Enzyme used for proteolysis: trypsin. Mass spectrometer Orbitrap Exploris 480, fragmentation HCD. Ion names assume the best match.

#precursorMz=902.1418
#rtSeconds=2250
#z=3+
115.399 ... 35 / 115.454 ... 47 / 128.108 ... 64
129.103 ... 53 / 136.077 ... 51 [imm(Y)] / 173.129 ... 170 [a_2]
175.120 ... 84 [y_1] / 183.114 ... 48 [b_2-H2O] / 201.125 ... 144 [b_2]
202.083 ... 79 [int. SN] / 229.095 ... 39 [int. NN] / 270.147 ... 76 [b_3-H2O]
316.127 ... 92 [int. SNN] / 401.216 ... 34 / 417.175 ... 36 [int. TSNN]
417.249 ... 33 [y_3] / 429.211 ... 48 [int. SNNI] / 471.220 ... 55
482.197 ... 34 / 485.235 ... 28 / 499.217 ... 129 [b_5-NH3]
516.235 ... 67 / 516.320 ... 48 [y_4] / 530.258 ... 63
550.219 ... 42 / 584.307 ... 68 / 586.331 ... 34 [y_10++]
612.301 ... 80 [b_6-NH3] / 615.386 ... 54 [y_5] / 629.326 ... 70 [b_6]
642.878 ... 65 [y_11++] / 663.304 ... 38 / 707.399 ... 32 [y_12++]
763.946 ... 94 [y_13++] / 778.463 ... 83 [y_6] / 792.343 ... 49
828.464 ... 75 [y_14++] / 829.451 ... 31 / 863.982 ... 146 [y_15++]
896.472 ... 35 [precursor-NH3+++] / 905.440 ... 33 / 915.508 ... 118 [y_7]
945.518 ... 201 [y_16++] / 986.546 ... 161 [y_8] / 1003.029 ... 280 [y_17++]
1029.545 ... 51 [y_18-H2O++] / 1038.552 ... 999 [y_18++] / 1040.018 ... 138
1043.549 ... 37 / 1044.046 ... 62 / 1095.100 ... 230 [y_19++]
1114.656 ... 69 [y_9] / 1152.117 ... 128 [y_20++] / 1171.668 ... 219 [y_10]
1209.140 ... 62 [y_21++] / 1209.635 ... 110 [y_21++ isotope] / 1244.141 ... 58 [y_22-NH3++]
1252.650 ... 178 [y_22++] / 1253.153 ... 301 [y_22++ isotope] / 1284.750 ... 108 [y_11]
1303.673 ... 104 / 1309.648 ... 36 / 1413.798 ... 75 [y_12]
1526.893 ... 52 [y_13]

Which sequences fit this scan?
* VTSNNIADYAELELGKAHYVVLER	99%

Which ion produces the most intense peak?
The identity of the m/z 1038.552 peak is y_18++: the last 18 residues (ADYAELELGKAHYVVLER), charge 2+.

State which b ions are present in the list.
b2 and b6.

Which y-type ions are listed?
y1, y3, y4, y5, y6, y7, y8, y9, y10, y11, y12, y13, y14, y15, y16, y17, y18, y19, y20, y21 and y22.